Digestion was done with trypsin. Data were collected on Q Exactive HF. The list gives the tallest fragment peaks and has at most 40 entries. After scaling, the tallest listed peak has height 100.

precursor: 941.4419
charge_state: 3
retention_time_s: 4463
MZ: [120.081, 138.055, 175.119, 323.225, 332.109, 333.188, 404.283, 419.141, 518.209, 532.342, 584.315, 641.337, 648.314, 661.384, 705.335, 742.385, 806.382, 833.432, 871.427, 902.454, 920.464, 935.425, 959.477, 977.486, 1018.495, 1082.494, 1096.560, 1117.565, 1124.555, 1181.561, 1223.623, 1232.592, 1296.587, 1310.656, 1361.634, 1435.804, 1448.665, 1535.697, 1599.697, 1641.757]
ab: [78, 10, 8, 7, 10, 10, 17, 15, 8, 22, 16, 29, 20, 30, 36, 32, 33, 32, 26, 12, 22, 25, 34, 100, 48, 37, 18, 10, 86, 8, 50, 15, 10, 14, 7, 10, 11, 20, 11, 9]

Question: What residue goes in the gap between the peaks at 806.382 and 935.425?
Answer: They sit 129.043 apart, and that matches glutamate (E) (residue mass 129.043).

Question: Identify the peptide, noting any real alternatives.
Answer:
- [+304.2071]-VGAEGDSGFVSSEDVFETGPAM[+15.9949]ASR (confidence 99%)

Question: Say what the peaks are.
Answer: 120.081 is F immonium; 175.119 is y1+; 332.109 is internal SED; 333.188 is y3+; 404.283 is b1+; 419.141 is internal SSED; 532.342 is b3+; 584.315 is y6-CH4SO+; 641.337 is y7-CH4SO+; 648.314 is y6+; 661.384 is b4+; 705.335 is y7+; 742.385 is y8-CH4SO+; 806.382 is y8+; 833.432 is b6+; 871.427 is y9-CH4SO+; 902.454 is b7-H2O+; 920.464 is b7+; 935.425 is y9+; 959.477 is b8-H2O+; 977.486 is b8+; 1018.495 is y10-CH4SO+; 1082.494 is y10+; 1096.560 is a9+; 1117.565 is y11-CH4SO+; 1124.555 is b9+; 1181.561 is y11+; 1223.623 is b10+; 1232.592 is y12-CH4SO+; 1296.587 is y12+; 1310.656 is b11+; 1361.634 is y13-CH4SO+; 1448.665 is y14-CH4SO+; 1535.697 is y15-CH4SO+; 1599.697 is y15+; 1641.757 is b14+

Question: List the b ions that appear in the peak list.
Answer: b1, b3, b4, b6, b7, b8, b9, b10, b11 and b14.